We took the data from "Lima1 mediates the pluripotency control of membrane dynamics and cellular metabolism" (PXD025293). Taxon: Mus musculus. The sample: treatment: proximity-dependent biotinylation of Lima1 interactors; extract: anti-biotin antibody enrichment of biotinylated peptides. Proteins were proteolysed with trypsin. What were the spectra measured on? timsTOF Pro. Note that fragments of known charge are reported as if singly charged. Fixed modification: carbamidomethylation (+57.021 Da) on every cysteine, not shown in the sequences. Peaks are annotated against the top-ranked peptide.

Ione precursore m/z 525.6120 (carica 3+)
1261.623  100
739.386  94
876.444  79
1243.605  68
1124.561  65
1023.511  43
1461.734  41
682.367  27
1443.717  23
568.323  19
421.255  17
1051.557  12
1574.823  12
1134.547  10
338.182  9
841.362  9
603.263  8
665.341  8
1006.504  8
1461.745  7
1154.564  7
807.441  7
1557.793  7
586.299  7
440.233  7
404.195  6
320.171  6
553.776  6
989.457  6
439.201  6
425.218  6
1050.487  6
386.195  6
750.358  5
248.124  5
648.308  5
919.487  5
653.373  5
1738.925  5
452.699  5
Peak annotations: 421.26: y3; 568.32: y4; 682.37: y5; 739.39: y6; 876.44: y7; 1023.51: y8; 1124.56: y9; 1261.62: y10; 1461.73: y12; 1154.56: b10; 665.34: y5-NH3; 553.78: y9-H2O++; 1243.61: y10-H2O; 1443.72: y12-H2O; 1574.82: prec; 320.17: internal SIH-H2O; 338.18: internal SIH
Matches:
* LSIHTFHGNFFVR | very strong
Monoisotopic mass: 1573.8154 Da | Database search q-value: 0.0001 | Protein match: Protein transport protein Sec24A (Sec24a, Q3U2P1) | Residues: 754-766 | Organism: Mus musculus | Precursor neutral mass: 1573.814 Da | Cleavage: one end was not made by the enzyme